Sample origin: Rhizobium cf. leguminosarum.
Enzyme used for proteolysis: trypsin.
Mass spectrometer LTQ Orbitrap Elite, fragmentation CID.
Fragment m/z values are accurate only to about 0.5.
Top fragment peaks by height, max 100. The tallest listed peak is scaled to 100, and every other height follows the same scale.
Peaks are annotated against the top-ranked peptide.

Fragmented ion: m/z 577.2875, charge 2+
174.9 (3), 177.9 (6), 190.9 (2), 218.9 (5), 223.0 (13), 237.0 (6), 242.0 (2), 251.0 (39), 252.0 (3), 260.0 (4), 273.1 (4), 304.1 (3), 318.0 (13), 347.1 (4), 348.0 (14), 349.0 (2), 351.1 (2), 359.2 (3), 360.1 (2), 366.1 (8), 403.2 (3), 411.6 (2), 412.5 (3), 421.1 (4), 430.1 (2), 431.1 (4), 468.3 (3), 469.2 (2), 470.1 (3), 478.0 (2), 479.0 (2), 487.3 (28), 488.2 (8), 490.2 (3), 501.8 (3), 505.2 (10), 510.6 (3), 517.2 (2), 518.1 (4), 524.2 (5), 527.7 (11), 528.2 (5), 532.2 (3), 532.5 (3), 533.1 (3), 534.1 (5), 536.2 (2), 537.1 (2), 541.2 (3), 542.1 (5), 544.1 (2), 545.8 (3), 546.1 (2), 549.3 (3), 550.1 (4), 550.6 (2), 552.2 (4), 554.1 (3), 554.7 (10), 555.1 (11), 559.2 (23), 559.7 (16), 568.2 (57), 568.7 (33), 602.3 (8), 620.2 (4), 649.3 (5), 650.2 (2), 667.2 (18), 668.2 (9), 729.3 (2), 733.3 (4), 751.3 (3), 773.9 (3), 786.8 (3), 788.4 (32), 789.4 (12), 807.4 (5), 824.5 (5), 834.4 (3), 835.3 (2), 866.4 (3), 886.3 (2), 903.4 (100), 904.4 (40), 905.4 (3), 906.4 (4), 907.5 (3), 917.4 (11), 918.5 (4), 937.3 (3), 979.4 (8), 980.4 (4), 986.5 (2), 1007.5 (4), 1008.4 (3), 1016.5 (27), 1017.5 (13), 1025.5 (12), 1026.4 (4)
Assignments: 903.4 y7, 568.2 p-H2O++, 904.4 y7 isotope, 251.0 b2, 788.4 y6, 487.3 y4, 1016.5 y8, 667.2 b5, 348.0 b3-H2O, 223.0 a2, 1017.5 y8 isotope, 789.4 y6 isotope, 668.2 b5 isotope, 366.1 b3, 979.4 b8, 488.2 y4 isotope, 602.3 y5, 552.2 b4, 980.4 b8 isotope, 866.4 b7, 359.2 y3, 886.3 y7-NH3
Hits:
1) HLDWDQAIR, 99%
Modifications: none
Elemental formula: C51H76N16O15
Explained intensity: 55%
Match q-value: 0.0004
Measured neutral mass: 1152.560 Da